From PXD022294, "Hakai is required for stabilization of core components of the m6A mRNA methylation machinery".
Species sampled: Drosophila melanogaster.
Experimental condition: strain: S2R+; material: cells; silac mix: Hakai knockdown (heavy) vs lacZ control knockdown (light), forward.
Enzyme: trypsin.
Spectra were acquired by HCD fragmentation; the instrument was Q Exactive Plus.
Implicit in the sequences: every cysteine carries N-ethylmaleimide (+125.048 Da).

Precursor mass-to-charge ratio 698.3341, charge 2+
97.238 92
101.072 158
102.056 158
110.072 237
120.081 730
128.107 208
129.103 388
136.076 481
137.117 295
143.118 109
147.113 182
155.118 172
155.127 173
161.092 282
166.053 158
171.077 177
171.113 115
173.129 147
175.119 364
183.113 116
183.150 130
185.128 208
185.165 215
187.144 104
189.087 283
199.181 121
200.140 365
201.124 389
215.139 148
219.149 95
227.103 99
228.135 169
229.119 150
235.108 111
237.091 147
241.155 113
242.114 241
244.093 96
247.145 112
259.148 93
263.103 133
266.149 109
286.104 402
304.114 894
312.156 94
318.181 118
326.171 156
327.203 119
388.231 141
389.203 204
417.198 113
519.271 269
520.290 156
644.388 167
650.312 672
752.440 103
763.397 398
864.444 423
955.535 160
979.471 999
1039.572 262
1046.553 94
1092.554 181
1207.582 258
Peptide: TSDIDTIMMNVR
Probability: 99%
Not ruled out: nothing close
Modifications: none; Elemental formula: C56H98N16O21S2; Calculated mass: 1394.6534 Da; Precursor mass error: +0.2 ppm; From protein: DREAM (Strica, Q7KHK9); Protein's organism: Drosophila melanogaster; Stretches of unproven order: T1-S2, N10-V11
Ions assigned: 979.471 (y8) | 304.114 (b3) | 650.312 (y5) | 864.444 (y7) | 286.104 (b3-H2O) | 763.397 (y6) | 175.119 (y1) | 189.087 (b2) | 161.092 (a2) | 519.271 (y4) | 1207.582 (y10) | 389.203 (a4) | 1092.554 (y9) | 171.077 (b2-H2O) | 388.231 (y3) | 417.198 (b4)